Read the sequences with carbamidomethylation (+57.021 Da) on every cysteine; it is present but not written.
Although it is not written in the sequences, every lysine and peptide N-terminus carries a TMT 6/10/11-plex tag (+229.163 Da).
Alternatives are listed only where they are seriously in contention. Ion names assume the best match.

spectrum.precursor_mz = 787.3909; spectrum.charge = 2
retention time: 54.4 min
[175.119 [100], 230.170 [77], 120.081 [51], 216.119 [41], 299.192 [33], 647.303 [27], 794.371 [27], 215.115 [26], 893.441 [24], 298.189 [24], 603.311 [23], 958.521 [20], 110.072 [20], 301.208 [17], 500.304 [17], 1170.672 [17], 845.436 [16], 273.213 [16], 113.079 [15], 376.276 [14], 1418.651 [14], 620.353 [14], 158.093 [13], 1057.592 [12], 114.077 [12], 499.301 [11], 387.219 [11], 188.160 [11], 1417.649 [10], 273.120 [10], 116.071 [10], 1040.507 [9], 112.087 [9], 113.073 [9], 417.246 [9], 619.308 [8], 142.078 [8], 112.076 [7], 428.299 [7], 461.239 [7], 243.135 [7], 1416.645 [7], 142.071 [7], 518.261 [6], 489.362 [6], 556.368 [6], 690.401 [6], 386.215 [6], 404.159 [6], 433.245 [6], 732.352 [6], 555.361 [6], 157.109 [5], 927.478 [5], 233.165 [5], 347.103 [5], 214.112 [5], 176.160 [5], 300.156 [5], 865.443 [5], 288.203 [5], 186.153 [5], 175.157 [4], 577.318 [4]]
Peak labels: 175.119 (y1+ +R), 927.478 (y7+), 301.208 (b1+ +A), 461.239 (b2+ +C), 518.261 (b3+ +G), 647.303 (b4+ +E), 794.371 (b5+ +F), 893.441 (b6+ +V), 1040.507 (b7+ +F), 157.109 (y1-H2O+), 158.093 (y1-NH3+), 273.120 (y2-NH3+), 404.159 (y3-NH3+), 273.213 (a1+), 433.245 (a2+), 619.308 (a4+), 865.443 (a6+), 347.103 (int CGE), 112.087 (R-NH3 immonium), 120.081 (F immonium), 230.170 (cleaved tag)
Rank 1: ACGEFVFLMDR (very strong)
PTMs: only the fixed ones | Bonds covered: 8 of 10 | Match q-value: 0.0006 | Species: Mus musculus | Order not shown by the fragments: L8-D10

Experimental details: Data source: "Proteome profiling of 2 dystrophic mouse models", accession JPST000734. Species sampled: Mus musculus. Sample conditions: strain: C57BL/6 background; material: tibialis anterior muscle; health: mixed: healthy and Duchenne muscular dystrophy models; multiplexed genotypes: wild type, mdx, mdx52 (3 mice each); fraction: IEF fraction 37. The digest was prepared with trypsin. Tandem mass spectra were obtained on Q Exactive by means of HCD fragmentation.